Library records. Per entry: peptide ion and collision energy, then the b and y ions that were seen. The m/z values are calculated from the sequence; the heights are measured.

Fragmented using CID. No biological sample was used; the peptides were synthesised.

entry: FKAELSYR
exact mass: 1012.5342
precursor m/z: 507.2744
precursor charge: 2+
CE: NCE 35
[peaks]
peak 175.119 / 20 y1
peak 276.171 / 230 b2
peak 338.182 / 20 y2
peak 347.208 / 60 b3
peak 425.214 / 120 y3
peak 433.740 / 210 y7 2+
peak 476.250 / 50 b4
peak 538.298 / 140 y4
peak 589.334 / 30 b5
peak 667.341 / 210 y5
peak 738.378 / 999 y6
peak 839.430 / 10 b7

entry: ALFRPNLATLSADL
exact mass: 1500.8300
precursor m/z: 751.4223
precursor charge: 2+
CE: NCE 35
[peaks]
peak 247.129 / 90 y2
peak 318.166 / 40 y3
peak 332.197 / 10 b3
peak 405.198 / 200 y4
peak 488.298 / 210 b4
peak 492.785 / 70 b9 2+
peak 518.282 / 140 y5
peak 549.327 / 190 b10 2+
peak 592.843 / 200 b11 2+
peak 619.330 / 999 y6
peak 628.362 / 220 b12 2+
peak 659.362 / 80 y12 2+
peak 685.875 / 649 b13 2+
peak 690.367 / 70 y7
peak 699.394 / 50 b6
peak 715.904 / 20 y13 2+
peak 803.451 / 20 y8
peak 812.478 / 170 b7
peak 883.515 / 440 b8
peak 984.562 / 330 b9
peak 1014.547 / 100 y10
peak 1097.647 / 669 b10
peak 1170.648 / 20 y11
peak 1184.679 / 150 b11
peak 1255.716 / 90 b12
peak 1370.743 / 20 b13

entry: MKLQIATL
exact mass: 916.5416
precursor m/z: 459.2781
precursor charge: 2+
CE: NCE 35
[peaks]
peak 132.102 / 58 y1
peak 233.150 / 720 y2
peak 260.143 / 465 b2
peak 304.187 / 407 y3
peak 343.207 / 23 b6 2+
peak 373.227 / 105 b3
peak 393.758 / 290 y7 2+
peak 417.271 / 465 y4
peak 501.285 / 627 b4
peak 545.329 / 116 y5
peak 614.369 / 964 b5
peak 658.413 / 743 y6
peak 685.407 / 871 b6
peak 786.508 / 999 y7

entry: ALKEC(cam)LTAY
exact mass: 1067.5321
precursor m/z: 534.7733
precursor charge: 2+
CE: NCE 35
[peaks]
peak 182.081 / 490 y1
peak 185.128 / 110 b2
peak 253.118 / 380 y2
peak 313.223 / 70 b3
peak 354.166 / 210 y3
peak 408.718 / 50 b7 2+
peak 442.266 / 80 b4
peak 444.236 / 450 b8 2+
peak 467.250 / 110 y4
peak 499.255 / 50 y8 2+
peak 602.297 / 140 b5
peak 627.281 / 80 y5
peak 715.381 / 460 b6
peak 756.323 / 210 y6
peak 816.428 / 589 b7
peak 884.418 / 619 y7
peak 887.466 / 999 b8